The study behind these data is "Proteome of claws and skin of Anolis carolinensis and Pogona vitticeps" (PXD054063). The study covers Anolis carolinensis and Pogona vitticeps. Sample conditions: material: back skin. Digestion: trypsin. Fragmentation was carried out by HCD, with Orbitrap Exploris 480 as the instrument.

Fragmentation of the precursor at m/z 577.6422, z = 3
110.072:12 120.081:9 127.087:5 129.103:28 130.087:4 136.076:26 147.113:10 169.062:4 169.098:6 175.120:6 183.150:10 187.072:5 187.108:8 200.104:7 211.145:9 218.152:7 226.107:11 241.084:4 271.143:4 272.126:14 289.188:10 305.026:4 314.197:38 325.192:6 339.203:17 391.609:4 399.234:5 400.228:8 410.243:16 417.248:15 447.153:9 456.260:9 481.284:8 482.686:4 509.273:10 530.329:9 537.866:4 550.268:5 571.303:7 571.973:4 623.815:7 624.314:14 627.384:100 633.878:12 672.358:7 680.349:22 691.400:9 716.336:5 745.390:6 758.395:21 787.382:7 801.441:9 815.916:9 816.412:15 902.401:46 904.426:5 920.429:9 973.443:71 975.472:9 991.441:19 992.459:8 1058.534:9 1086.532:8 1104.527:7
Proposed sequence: EGYDLRADAIPIQAAK
Certainty: 0.99
Also possible: nothing close
Precursor mass error: +2.8 ppm; Share of listed intensity explained: 67%; Bond coverage: 12 of 15; Protein: Nebulin isoform X1 (NEB, A0ABM5F1Q5); Taxon: Pogona vitticeps; Observed mass: 1729.905 Da; Order taken from the database: L5-D8
What each peak is:
110.072 12 unassigned
120.081 9 unassigned
127.087 5 unassigned
129.103 28 y1-H2O
130.087 4 y1-NH3
136.076 26 imm Y
147.113 10 y1
169.062 4 b2-H2O
169.098 6 unassigned
175.120 6 unassigned
183.150 10 IP-CO internal
187.072 5 b2
187.108 8 unassigned
200.104 7 QA internal
211.145 9 IP internal
218.152 7 y2
226.107 11 unassigned
241.084 4 unassigned
271.143 4 QAA internal
272.126 14 unassigned
289.188 10 y3
305.026 4 unassigned
314.197 38 y6++
325.192 6 unassigned
339.203 17 PIQ internal
391.609 4 unassigned
399.234 5 y4-H2O
400.228 8 unassigned
410.243 16 PIQA internal
417.248 15 y4
447.153 9 b4-H2O
456.260 9 DLRA internal
481.284 8 unassigned
482.686 4 unassigned
509.273 10 unassigned
530.329 9 y5
537.866 4 unassigned
550.268 5 unassigned
571.303 7 unassigned
571.973 4 prec-NH3+++
623.815 7 unassigned
624.314 14 unassigned
627.384 100 y6
633.878 12 y12++
672.358 7 unassigned
680.349 22 unassigned
691.400 9 y13++
716.336 5 b6-H2O
745.390 6 unassigned
758.395 21 unassigned
787.382 7 b7-H2O
801.441 9 y15++
815.916 9 unassigned
816.412 15 unassigned
902.401 46 b8-H2O
904.426 5 unassigned
920.429 9 b8
973.443 71 b9-H2O
975.472 9 unassigned
991.441 19 b9
992.459 8 unassigned
1058.534 9 unassigned
1086.532 8 b10-H2O
1104.527 7 b10